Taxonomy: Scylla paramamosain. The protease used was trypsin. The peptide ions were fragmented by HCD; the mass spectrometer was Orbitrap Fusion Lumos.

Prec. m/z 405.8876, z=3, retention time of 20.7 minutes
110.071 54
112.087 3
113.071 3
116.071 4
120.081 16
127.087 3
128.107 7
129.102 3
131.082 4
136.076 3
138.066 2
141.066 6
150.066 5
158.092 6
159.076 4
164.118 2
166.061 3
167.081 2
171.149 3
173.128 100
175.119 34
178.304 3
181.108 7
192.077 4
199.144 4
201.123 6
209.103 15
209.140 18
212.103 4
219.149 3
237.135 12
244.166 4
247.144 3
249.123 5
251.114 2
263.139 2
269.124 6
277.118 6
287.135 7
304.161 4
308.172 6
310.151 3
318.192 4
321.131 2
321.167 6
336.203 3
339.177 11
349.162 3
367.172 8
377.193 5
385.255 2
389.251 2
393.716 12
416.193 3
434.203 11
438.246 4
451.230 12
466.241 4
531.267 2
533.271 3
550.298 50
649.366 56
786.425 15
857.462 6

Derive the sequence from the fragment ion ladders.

Precursor m/z = 405.8876, charge = 3+, neutral mass = 1214.641 Da.

y ladder from the C-terminus, baseline water + proton = 19.018:
y1 175.119: +156.101 = R
y2 304.161: +129.042 = E
y3 451.230: +147.069 = F
y4 550.298: +99.068 = V
y5 649.366: +99.068 = V
y6 786.425: +137.059 = H
y7 857.462: +71.037 = A
Step from the last y ion to MH+: 358.19 = a gap, left open

Together the steps give <358.19>AHVVFER, with each open stretch written as its mass.

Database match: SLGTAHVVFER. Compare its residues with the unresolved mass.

SLGT accounts for the 358.19 gap (calc. 358.185).
Total: 1214.641 Da calculated, 1214.641 Da from the precursor.

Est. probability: 0.99
Peak labels: 110.071 imm. H | 112.087 imm. R-NH3 | 120.081 imm. F | 131.082 int(GT-CO) | 141.066 int(GT-H2O) | 158.092 y1-NH3 | 159.076 int(GT) | 171.149 int(VV-CO) | 173.128 a2 | 175.119 y1 | 181.108 int(AH-CO) | 199.144 int(VV) | 201.123 b2 | 209.103 int(AH) | 209.140 int(HV-CO) | 219.149 int(VF-CO) | 237.135 int(HV) | 247.144 int(VF) | 249.123 int(FE-CO) | 277.118 int(FE) | 287.135 y2-NH3 | 304.161 y2 | 308.172 int(AHV) | 310.151 int(TAH) | 336.203 int(HVV) | 367.172 int(GTAH) | 393.716 y6^2 | 434.203 y3-NH3 | 451.230 y3 | 533.271 y4-NH3 | 550.298 y4 | 649.366 y5 | 786.425 y6 | 857.462 y7